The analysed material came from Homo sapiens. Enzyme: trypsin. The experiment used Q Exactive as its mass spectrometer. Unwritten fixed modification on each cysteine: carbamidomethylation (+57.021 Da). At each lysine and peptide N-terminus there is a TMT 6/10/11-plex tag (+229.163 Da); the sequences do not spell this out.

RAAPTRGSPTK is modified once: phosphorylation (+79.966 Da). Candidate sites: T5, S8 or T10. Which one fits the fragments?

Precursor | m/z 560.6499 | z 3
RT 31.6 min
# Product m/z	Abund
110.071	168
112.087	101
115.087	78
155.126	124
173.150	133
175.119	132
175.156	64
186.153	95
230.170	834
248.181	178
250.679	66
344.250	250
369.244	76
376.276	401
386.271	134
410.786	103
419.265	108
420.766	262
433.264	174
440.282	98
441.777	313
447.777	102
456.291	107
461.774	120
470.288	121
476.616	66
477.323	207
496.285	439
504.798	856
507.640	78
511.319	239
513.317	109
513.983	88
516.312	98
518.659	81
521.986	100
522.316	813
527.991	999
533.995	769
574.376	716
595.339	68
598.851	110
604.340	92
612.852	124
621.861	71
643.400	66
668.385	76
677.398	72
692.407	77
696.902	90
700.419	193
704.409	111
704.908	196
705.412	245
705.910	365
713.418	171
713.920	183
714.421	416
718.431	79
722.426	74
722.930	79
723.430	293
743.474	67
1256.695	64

Judged by y2 at 477.323 and y3 at 574.376, the fit is to S8 and not to T10. Modification at S8 explains b6^2 at 441.777 and b7^2 at 470.288; modification at T5 does not. It is on S8, making the peptide RAAPTRGS(ph)PTK.

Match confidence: 0.99
Peak assignments: Imm-R-NH3 = 112.087; cleaved tag = 230.170; y1 = 376.276; b1 = 386.271; b6-NH3^2 = 433.264; b2-NH3 = 440.282; b6^2 = 441.777; b7-NH3^2 = 461.774; b7^2 = 470.288; y2 = 477.323; b8-H3PO4^2 = 504.798; b3-NH3 = 511.319; precursor-H3PO4^3 = 527.991; y3 = 574.376; y10-H3PO4^2 = 598.851; y4-H3PO4 = 643.400; y5-H3PO4 = 700.419